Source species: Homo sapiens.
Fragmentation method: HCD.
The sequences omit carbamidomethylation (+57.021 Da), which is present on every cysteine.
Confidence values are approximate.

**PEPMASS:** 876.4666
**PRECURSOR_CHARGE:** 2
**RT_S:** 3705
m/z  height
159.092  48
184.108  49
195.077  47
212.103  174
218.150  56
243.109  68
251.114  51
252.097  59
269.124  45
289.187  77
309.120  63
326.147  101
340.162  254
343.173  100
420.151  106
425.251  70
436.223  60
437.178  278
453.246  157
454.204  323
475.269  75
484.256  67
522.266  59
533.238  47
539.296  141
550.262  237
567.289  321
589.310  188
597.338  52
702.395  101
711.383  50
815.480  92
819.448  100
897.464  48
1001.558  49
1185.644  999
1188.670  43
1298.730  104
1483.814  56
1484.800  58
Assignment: NPGGQIPSWLINWAAK
Certainty: confident, 99%
Molecular formula: C82H122N22O21
Monoisotopic mass: 1750.9155 Da
Explained intensity: 88%
Protein match: Phosphatidylcholine transfer protein (PCTP, Q9UKL6)
Protein's organism: Homo sapiens
Neutral mass: 1750.919 Da
Identified fragments:
  218.150 y2
  289.187 y3
  475.269 y4
  589.310 y5
  702.395 y6
  815.480 y7
  1001.558 y8
  1185.644 y10
  1298.730 y11
  1483.814 y13
  819.448 y15 2+
  212.103 b2
  269.124 b3
  326.147 b4
  454.204 b5
  567.289 b6
  195.077 b2-NH3
  251.114 b3-H2O
  252.097 b3-NH3
  309.120 b4-NH3
  437.178 b5-NH3
  550.262 b6-NH3
  184.108 a2
  539.296 a6
  243.109 int GGQ
  340.162 int PGGQ
  453.246 int PGGQI
  484.256 int IPSW
  597.338 int PSWLI
  711.383 int PSWLIN
  159.092 immonium W